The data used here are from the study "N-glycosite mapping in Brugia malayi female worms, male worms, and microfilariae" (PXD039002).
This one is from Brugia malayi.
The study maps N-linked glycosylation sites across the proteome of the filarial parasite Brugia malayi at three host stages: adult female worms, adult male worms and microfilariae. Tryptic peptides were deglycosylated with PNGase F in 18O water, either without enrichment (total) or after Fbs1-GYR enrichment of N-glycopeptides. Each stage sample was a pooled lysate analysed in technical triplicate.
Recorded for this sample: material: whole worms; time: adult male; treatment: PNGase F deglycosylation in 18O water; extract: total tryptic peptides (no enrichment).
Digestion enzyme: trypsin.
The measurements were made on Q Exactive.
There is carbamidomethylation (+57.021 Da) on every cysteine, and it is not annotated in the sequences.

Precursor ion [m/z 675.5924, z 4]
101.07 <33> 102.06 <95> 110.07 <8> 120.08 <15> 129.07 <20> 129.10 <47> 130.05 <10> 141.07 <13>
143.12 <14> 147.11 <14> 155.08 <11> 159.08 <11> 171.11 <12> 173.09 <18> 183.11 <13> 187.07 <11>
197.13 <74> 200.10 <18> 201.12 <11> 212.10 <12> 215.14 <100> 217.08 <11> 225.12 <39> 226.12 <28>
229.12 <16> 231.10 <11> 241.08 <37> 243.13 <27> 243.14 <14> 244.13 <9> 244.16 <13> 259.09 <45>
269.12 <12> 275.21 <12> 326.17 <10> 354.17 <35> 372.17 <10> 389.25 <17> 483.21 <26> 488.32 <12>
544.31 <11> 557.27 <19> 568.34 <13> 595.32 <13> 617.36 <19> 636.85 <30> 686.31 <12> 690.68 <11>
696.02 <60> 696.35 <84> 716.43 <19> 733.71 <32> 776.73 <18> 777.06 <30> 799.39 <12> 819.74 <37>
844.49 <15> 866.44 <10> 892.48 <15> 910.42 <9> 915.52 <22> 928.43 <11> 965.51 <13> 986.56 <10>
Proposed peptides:
- ELEELGDRLDEQGGATAAQVEVNKK	99%
Molecular formula: C112H187N33O44 | Precursor error: -0.2 ppm | Cleavages seen: 15 of 24 | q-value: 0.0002 | Measured neutral mass: 2698.340 Da
Peak identities: 147.11: y1, 275.21: y2, 389.25: y3, 488.32: y4, 617.36: y5, 716.43: y6, 844.49: y7, 915.52: y8, 986.56: y9, 544.31: y10(2+), 636.85: y13(2+), 696.02: y20(3+), 733.71: y21(3+), 776.73: y22(3+), 819.74: y23(3+), 243.13: b2, 372.17: b3, 928.43: b18(2+), 129.10: y1-18, 225.12: b2-18, 354.17: b3-18, 483.21: b4-18, 102.06: a1, 215.14: a2, 129.07: internal GA, 143.12: internal LG-28, 155.08: internal AT-18, 171.11: internal LG, 173.09: internal AT, 200.10: internal AQ, 201.12: internal LD-28, 226.12: internal ATA-18, 229.12: internal LD, 231.10: internal EE-28, 241.08: internal EE-18, 243.14: internal NK, 244.13: internal ATA, 259.09: internal EE, 101.07: immonium Q, 696.35: y20(3+) M+1, 777.06: y22(3+) M+1